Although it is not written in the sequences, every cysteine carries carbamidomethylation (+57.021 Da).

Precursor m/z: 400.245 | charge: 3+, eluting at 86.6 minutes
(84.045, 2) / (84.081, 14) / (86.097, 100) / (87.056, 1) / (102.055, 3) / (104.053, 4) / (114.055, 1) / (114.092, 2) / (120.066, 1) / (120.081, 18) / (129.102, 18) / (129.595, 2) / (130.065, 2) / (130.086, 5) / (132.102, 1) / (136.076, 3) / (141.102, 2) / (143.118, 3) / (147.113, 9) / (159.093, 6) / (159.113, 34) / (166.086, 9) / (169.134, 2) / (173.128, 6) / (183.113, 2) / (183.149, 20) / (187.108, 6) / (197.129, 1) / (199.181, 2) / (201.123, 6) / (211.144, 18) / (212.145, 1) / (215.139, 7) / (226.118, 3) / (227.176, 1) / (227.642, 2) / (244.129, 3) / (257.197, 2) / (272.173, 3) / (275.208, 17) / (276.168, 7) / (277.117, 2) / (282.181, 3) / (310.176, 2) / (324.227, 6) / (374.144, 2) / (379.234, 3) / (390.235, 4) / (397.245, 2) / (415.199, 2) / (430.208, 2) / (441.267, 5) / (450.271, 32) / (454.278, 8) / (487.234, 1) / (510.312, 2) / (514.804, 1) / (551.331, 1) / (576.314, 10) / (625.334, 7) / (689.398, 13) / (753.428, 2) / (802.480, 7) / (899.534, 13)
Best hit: ISVPLLWDKK
Est. probability: 99%
Modified residues: none | Intensity explained: 73% | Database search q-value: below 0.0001 | From protein: GST C-terminal domain-containing protein (NEMVEDRAFT_v1g131971, A7SU84) | Location: 101-110 | Order not fixed by the main ion series: I1-S2
Identified fragments:
  84.081 imm(K-NH3)
  86.097 imm(L/I)
  129.102 y1-H2O
  129.595 y2-NH3++
  130.086 y1-NH3
  147.113 y1
  159.093 imm(W)
  169.134 internal-VP-CO
  173.128 a2
  183.113 b2-H2O
  183.149 internal-PL-CO
  187.108 y3-NH3++
  197.129 internal-VP
  199.181 internal-LL-CO
  201.123 b2
  211.144 internal-PL
  227.176 internal-LL
  244.129 internal-DK
  257.197 y2-H2O
  275.208 y2
  282.181 b3-H2O
  324.227 internal-PLL
  379.234 b4-H2O
  390.235 y3
  397.245 b4
  415.199 internal-LWD
  430.208 internal-WDK
  441.267 y7-H2O++
  450.271 y7++
  576.314 y4
  625.334 internal-PLLWD
  689.398 y5
  753.428 internal-PLLWDK
  802.480 y6
  899.534 y7

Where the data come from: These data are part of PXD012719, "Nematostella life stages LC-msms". Species of origin: Nematostella vectensis. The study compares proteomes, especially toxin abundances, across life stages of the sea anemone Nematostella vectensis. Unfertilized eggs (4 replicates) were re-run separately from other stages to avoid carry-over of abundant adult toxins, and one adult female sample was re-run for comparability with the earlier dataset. The proteins had been digested by trypsin. How were the spectra acquired? On Q Exactive, using HCD.